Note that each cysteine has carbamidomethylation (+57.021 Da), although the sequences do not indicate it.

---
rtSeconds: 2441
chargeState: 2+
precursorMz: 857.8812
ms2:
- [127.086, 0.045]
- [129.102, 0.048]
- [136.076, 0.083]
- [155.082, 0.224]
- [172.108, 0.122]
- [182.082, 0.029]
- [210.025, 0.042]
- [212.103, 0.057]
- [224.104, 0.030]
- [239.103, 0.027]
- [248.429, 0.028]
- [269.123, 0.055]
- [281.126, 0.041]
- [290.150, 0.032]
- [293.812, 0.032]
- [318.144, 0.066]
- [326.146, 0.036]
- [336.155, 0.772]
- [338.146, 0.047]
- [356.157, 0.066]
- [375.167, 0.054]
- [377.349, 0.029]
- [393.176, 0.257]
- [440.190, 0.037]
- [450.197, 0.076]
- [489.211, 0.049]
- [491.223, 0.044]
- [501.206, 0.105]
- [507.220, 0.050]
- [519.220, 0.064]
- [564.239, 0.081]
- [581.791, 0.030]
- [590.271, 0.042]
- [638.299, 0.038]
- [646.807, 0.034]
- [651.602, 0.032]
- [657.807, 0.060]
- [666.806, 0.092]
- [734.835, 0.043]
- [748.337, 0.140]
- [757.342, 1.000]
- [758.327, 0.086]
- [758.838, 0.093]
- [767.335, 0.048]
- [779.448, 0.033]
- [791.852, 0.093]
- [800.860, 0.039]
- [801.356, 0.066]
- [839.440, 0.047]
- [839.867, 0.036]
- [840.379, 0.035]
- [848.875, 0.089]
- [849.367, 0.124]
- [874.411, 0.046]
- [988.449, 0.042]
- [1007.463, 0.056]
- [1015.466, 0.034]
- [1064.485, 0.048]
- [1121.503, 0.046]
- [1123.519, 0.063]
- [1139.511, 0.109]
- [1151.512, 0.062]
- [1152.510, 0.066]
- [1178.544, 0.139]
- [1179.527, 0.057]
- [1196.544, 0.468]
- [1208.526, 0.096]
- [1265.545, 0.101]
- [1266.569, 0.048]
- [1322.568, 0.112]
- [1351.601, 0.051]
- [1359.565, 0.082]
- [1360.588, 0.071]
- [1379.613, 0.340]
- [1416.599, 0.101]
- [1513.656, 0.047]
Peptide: GGSPGYGGGR(me2)GGYGGGGPGY (probable)
Chemical formula: C74H103N23O25
Calculated monoisotopic mass: 1713.7495 Da
Precursor mass error: -1.0 ppm
Bond coverage: 14 of 19
Organism: Homo sapiens
Order taken from the database: P4-G5, G8-R10
Peak labels:
| m/z | ion |
|---|---|
| 127.086 | internal-PG-CO |
| 136.076 | imm Y |
| 155.082 | internal-PG |
| 182.082 | y(1) |
| 212.103 | internal-GGP |
| 239.103 | y(2) |
| 269.123 | internal-GGGP |
| 281.126 | b(4)-H2O |
| 318.144 | y(3)-H2O |
| 336.155 | y(3) |
| 338.146 | b(5)-H2O |
| 356.157 | b(5) |
| 375.167 | y(4)-H2O |
| 393.176 | y(4) |
| 450.197 | y(5) |
| 489.211 | internal-PGYGGG |
| 491.223 | a(6) |
| 501.206 | b(6)-H2O |
| 507.220 | y(6) |
| 519.220 | b(6) |
| 564.239 | y(7) |
| 590.271 | y(14)-NH3²⁺ |
| 757.342 | y(17)²⁺ |
| 758.327 | b(19)-H2O²⁺ |
| 758.838 | b(19)-NH3²⁺ |
| 767.335 | b(19)²⁺ |
| 791.852 | y(18)-H2O²⁺ |
| 800.860 | y(18)²⁺ |
| 801.356 | y(18)²⁺ iso1 |
| 848.875 | parent-H2O²⁺ |
| 849.367 | parent-NH3²⁺ |
| 874.411 | b(10) |
| 988.449 | b(12) |
| 1123.519 | a(13) |
| 1139.511 | y(13) |
| 1151.512 | b(13) |
| 1152.510 | b(13) iso1 |
| 1179.527 | y(14)-NH3 |
| 1196.544 | y(14) |
| 1208.526 | b(14) |
| 1265.545 | b(15) |
| 1322.568 | b(16) |
| 1351.601 | a(17) |
| 1379.613 | b(17) |
| 1513.656 | y(17) |

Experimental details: The sample was taken from Homo sapiens. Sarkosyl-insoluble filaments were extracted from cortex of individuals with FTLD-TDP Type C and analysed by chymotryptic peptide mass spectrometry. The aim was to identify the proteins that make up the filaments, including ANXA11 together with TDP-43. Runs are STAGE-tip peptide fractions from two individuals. Experimental condition: material: prefrontal cortex, sarkosyl-insoluble filament extract; clinical group: FTLD-TDP type C; extract: sarkosyl-insoluble, chymotrypsin digest; fraction: 4. Protease used: chymotrypsin. Instrument: Q Exactive Plus (fragmentation by HCD).